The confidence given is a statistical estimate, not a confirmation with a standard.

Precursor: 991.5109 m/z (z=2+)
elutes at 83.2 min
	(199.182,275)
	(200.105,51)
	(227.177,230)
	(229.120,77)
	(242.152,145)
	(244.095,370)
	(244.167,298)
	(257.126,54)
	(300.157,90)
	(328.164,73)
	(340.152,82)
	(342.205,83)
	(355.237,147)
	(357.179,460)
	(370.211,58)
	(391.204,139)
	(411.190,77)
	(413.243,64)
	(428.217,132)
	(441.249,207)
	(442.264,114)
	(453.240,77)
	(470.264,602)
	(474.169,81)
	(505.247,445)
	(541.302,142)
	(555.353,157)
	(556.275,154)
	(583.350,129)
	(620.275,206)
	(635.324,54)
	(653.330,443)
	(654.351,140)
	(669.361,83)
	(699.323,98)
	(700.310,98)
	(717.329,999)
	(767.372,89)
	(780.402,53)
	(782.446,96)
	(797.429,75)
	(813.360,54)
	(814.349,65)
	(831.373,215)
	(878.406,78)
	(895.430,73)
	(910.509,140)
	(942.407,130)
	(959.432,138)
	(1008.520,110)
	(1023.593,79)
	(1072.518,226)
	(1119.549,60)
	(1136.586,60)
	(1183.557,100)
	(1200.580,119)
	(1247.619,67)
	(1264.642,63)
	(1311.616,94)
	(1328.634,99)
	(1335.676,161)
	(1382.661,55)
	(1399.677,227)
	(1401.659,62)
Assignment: ILQDIAQQLQNPN[Deamidated]NM[Oxidation]PK - 75%; or ILQDIAQQLQNPNN[Deamidated]M[Oxidation]PK - 20%
Too few site-determining ions to place the modification firmly.
Observed mass: 1981.007 Da
Peak labels, taking the likeliest candidate: a(2) at 199.182, internal AQ at 200.105, b(2) at 227.177, internal DI at 229.120, internal LQ at 242.152, internal QD at 244.095, y(2) at 244.167, internal QQ at 257.126, internal DIA at 300.157, internal AQQ at 328.164, b(3) at 355.237, internal LQD at 357.179, internal QQL at 370.211, y(3) at 391.204, internal QDIA at 428.217, y(4)-CH4SO at 441.249, b(4)-NH3 at 453.240, b(4) at 470.264, internal PN[Deamidated]NM[Oxidation] at 474.169, y(4) at 505.247, a(5) at 555.353, y(5)-CH4SO at 556.275, b(5) at 583.350, y(5) at 620.275, y(6)-CH4SO at 653.330, y(6) at 717.329, y(7)-CH4SO at 767.372, b(7) at 782.446, y(7)-NH3 at 814.349, y(7) at 831.373, y(8)-CH4SO at 895.430, b(8) at 910.509, y(8)-NH3 at 942.407, y(8) at 959.432, y(9)-CH4SO at 1008.520, b(9) at 1023.593, y(9) at 1072.518, y(10)-CH4SO at 1136.586, y(10)-NH3 at 1183.557, y(10) at 1200.580, y(11)-CH4SO at 1264.642, y(11)-NH3 at 1311.616, y(11) at 1328.634, y(12)-CH4SO at 1335.676, y(12) at 1399.677

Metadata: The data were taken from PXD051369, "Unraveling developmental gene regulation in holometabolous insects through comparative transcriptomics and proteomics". Taxonomy: Bombyx mori. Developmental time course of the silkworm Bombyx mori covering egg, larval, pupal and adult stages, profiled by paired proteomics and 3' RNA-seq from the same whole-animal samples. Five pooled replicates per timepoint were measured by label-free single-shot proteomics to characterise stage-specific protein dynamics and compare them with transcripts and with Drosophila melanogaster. Enzymatic digestion was performed using trypsin. Measured on Orbitrap Exploris 480 (HCD).